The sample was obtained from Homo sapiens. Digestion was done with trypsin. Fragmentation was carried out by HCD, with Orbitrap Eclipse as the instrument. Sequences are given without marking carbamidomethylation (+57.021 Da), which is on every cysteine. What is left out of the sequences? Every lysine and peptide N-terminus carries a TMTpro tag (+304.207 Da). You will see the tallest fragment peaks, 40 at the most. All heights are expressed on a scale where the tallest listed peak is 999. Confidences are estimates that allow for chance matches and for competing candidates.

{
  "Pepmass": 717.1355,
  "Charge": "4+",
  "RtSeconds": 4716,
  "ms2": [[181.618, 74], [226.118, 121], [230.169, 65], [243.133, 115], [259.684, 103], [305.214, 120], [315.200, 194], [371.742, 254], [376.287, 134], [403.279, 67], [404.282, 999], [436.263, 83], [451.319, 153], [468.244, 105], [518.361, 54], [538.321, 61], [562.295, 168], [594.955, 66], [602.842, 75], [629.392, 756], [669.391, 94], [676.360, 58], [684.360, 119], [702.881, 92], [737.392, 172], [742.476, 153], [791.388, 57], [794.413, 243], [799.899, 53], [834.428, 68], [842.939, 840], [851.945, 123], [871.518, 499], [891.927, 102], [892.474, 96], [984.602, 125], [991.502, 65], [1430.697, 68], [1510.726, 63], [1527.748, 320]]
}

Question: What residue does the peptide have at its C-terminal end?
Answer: The residue is lysine (K).

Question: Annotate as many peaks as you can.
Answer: 451.319 [y1 +K]; 669.391 [y3 +SM]; 538.321 [y6++ +RLH]; 602.842 [y7++ +E]; 702.881 [y9++ +AE]; 891.927 [y12++ +PNS[Phospho]]; 594.955 [y12+++]; 404.282 [b1 +V]; 629.392 [b3 +PQ]; 742.476 [b4 +L]; 871.518 [b5 +E]; 984.602 [b6 +I]; 737.392 [y10-H3PO4++]; 794.413 [y11-H3PO4++]; 842.939 [y12-H3PO4++]; 892.474 [y13-H3PO4++]; 376.287 [a1]; 226.118 [internal-PQ]; 243.133 [internal-LE]; 468.244 [internal-PQLE]; 305.214 [cleaved tag]

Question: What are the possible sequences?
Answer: VPQLEIVPNS[Phospho]AEERLHSMK
Reliability: 99%

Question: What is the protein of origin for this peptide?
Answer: Alpha-S1-casein (CSN1S1, P02662, Bos taurus), residues 121 to 139.